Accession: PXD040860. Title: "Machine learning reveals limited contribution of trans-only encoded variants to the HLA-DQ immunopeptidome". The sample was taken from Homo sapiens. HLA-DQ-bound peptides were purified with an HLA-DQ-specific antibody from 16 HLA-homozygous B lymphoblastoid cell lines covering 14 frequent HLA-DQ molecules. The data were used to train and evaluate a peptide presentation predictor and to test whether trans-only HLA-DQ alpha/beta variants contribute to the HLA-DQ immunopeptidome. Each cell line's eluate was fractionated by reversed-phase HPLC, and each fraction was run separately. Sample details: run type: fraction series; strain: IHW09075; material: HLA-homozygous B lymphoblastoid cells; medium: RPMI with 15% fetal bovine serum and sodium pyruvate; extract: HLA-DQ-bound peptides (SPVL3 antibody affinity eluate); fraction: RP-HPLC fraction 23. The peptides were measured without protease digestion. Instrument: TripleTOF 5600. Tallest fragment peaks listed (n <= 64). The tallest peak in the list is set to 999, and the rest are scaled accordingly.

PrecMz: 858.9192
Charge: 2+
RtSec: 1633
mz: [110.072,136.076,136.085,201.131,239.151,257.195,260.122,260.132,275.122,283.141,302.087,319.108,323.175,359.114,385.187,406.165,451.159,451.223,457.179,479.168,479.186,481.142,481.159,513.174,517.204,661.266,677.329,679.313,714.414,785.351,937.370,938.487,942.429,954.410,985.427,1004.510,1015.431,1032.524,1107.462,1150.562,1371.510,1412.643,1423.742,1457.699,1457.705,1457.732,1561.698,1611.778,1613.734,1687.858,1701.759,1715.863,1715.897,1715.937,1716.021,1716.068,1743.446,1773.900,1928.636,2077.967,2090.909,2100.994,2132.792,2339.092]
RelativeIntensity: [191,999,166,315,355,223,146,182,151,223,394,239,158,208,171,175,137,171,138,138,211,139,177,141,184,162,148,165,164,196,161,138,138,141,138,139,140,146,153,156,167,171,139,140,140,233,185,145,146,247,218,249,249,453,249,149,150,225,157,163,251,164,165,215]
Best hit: HHNLLVCSVSGFYPGS
Estimated confidence: 0.90
Modified residues: none
Theoretical neutral mass: 1715.8090 Da
Error: +8.7 ppm
Matched intensity: 18%
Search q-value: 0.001
Measured neutral mass: 1715.824 Da
Order not fixed by the main ion series: N3-V6, C7-Y13, P14-G15
Assigned peaks: immonium Y (136.076), immonium H (110.072), y15-H2O (1561.698), b6 (714.414), b2 (275.122), y3 (260.122), b15 (1611.778), b13 (1457.699), y10-H2O (985.427)